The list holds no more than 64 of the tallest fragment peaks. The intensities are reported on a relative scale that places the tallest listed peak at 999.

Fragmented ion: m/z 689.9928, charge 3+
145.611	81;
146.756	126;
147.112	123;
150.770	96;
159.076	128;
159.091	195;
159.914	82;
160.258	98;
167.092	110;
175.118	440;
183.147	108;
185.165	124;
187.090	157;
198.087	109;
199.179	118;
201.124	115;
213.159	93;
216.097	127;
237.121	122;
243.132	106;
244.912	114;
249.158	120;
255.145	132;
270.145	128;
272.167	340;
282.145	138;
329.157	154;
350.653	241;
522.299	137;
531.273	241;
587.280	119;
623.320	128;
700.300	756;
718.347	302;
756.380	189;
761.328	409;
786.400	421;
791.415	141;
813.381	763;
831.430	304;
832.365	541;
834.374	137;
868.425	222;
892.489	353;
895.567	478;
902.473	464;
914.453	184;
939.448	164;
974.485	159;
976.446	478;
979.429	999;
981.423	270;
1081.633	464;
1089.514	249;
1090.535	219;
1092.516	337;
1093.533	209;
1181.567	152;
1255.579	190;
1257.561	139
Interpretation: (+57.02)-RDENQLYIFADDC(+57.02)VPR
Confidence: 65%
Alternatives: RD(+57.02)ENQLYIFADDC(+57.02)VPR 5%
Neutral mass: 2066.957 Da
Peak labels (top candidate):
145.611	81 unassigned;
146.756	126 unassigned;
147.112	123 unassigned;
150.770	96 unassigned;
159.076	128 unassigned;
159.091	195 unassigned;
159.914	82 unassigned;
160.258	98 unassigned;
167.092	110 unassigned;
175.118	440 y1;
183.147	108 unassigned;
185.165	124 unassigned;
187.090	157 unassigned;
198.087	109 unassigned;
199.179	118 unassigned;
201.124	115 unassigned;
213.159	93 unassigned;
216.097	127 unassigned;
237.121	122 unassigned;
243.132	106 unassigned;
244.912	114 unassigned;
249.158	120 unassigned;
255.145	132 y2-NH3;
270.145	128 unassigned;
272.167	340 y2;
282.145	138 unassigned;
329.157	154 b2;
350.653	241 b5²⁺;
522.299	137 unassigned;
531.273	241 y4;
587.280	119 unassigned;
623.320	128 unassigned;
700.300	756 b5;
718.347	302 unassigned;
756.380	189 unassigned;
761.328	409 y6;
786.400	421 unassigned;
791.415	141 unassigned;
813.381	763 b6;
831.430	304 unassigned;
832.365	541 y7;
834.374	137 unassigned;
868.425	222 unassigned;
892.489	353 unassigned;
895.567	478 unassigned;
902.473	464 unassigned;
914.453	184 unassigned;
939.448	164 unassigned;
974.485	159 unassigned;
976.446	478 b7;
979.429	999 y8;
981.423	270 unassigned;
1081.633	464 unassigned;
1089.514	249 b8;
1090.535	219 unassigned;
1092.516	337 y9;
1093.533	209 unassigned;
1181.567	152 unassigned;
1255.579	190 y10;
1257.561	139 unassigned

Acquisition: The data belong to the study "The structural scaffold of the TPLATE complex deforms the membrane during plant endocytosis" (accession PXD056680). Derived from Arabidopsis thaliana. The study determines the structure and flexibility of the plant TPLATE endocytic complex by integrative structural approaches including crosslinking mass spectrometry. Protease: trypsin.